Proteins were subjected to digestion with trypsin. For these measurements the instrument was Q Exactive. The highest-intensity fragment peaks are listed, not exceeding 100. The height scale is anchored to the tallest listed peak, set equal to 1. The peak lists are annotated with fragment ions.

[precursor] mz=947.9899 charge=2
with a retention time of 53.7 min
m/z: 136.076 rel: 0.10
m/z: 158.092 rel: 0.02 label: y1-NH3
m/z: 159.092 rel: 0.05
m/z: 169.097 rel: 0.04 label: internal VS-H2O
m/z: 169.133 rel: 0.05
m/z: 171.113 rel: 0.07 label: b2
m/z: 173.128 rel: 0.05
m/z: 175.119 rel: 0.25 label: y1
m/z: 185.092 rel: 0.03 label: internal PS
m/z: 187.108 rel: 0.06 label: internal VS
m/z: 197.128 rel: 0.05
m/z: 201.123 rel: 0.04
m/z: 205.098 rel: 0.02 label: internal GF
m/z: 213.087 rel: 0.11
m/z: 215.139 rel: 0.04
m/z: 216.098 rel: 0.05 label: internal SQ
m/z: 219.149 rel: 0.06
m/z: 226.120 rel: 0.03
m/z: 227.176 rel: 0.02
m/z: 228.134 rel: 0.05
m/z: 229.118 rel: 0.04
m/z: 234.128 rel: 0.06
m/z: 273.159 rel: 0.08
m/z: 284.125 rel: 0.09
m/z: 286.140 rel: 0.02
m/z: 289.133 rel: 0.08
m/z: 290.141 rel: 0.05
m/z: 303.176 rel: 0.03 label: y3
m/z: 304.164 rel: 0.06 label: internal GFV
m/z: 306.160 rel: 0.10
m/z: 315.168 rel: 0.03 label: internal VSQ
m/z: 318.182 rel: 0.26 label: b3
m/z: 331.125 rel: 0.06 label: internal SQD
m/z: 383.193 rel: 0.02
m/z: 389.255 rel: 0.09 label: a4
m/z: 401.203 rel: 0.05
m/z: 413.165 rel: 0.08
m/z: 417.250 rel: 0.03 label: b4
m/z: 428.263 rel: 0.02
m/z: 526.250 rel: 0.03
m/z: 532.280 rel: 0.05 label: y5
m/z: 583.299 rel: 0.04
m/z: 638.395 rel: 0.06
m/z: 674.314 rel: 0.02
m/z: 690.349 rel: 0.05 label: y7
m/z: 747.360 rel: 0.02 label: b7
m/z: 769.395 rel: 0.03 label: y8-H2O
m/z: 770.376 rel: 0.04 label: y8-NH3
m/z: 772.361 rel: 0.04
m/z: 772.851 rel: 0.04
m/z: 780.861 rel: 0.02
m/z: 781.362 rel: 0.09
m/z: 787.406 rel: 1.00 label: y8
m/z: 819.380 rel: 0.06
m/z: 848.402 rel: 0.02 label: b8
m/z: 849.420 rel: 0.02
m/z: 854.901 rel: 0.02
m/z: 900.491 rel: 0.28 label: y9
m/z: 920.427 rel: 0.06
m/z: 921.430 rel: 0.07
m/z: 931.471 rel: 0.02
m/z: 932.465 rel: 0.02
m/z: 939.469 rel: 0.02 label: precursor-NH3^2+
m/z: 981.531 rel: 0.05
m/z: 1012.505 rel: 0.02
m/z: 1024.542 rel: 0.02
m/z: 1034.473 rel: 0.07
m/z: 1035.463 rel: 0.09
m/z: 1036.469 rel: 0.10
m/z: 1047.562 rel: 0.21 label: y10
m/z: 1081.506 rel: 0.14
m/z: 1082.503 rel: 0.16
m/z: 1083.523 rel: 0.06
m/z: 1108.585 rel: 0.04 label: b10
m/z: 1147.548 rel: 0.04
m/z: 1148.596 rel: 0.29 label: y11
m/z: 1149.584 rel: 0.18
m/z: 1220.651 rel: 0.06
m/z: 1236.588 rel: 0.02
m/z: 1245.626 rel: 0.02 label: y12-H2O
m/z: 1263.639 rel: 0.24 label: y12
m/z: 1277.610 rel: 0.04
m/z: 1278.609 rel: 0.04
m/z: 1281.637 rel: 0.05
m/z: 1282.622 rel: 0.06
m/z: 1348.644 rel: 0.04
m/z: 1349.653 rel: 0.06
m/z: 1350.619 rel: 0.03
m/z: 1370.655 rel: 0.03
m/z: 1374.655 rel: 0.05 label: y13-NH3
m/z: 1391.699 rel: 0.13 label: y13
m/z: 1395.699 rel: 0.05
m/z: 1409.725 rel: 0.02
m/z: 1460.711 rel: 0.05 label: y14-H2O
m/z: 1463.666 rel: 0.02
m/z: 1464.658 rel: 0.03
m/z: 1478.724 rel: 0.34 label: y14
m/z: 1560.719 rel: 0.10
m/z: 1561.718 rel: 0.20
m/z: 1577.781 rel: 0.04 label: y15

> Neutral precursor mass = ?
1893.965 Da, which is the difference m/z − 1.00728 multiplied by 2.

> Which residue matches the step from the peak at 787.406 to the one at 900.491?
Subtraction gives 113.085, which matches the residue mass of leucine or isoleucine (L/I) (113.084).

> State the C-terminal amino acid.
It is arginine (R).

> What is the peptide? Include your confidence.
IGFVSQDTFLPSATQGAR
Conf.: secure
Other possibilities: n/a

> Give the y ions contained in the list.
y1, y3, y5, y7, y8, y9, y10, y11, y12, y13, y14 and y15.

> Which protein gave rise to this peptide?
Leucine-binding protein domain-containing protein (FRAAL3097, Q0RL64), residues 69 to 86.

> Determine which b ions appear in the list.
b2, b3, b4, b7, b8 and b10.

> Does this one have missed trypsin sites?
No site was missed.